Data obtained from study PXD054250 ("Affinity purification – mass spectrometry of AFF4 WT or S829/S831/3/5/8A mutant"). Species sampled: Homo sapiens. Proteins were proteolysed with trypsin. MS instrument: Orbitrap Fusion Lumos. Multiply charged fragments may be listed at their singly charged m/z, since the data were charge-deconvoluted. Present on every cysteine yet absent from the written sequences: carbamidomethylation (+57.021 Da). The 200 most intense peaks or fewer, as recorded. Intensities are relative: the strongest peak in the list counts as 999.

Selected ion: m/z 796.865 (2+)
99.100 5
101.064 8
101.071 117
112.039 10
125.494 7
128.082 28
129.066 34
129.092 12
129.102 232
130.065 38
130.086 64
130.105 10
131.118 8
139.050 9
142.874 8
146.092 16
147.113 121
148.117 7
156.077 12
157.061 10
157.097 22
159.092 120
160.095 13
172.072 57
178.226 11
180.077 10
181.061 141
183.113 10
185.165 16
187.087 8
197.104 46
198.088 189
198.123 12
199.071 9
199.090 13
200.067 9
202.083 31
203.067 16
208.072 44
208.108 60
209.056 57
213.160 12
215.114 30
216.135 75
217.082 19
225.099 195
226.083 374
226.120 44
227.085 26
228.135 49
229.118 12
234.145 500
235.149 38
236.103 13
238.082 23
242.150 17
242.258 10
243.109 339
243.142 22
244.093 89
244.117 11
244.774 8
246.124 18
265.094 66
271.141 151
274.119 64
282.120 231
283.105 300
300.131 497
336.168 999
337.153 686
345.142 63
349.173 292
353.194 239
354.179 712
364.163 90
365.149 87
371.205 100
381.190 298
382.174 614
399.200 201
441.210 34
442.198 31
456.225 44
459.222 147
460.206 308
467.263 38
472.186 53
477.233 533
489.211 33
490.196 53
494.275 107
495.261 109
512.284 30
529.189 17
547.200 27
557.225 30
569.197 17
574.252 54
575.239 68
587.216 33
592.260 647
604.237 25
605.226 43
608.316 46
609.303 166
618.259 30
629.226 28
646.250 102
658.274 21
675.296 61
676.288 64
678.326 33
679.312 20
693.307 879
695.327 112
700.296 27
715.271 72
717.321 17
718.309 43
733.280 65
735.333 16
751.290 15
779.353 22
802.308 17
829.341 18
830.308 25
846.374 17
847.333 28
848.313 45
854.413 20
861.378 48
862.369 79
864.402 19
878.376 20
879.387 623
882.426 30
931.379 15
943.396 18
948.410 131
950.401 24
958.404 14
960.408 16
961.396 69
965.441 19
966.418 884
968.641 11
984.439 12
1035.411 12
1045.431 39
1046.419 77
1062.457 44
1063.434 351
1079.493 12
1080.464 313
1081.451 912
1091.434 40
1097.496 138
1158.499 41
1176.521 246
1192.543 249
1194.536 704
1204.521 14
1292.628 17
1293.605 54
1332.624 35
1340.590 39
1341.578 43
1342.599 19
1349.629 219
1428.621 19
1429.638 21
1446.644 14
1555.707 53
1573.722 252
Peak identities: none
Best candidate: no reliable match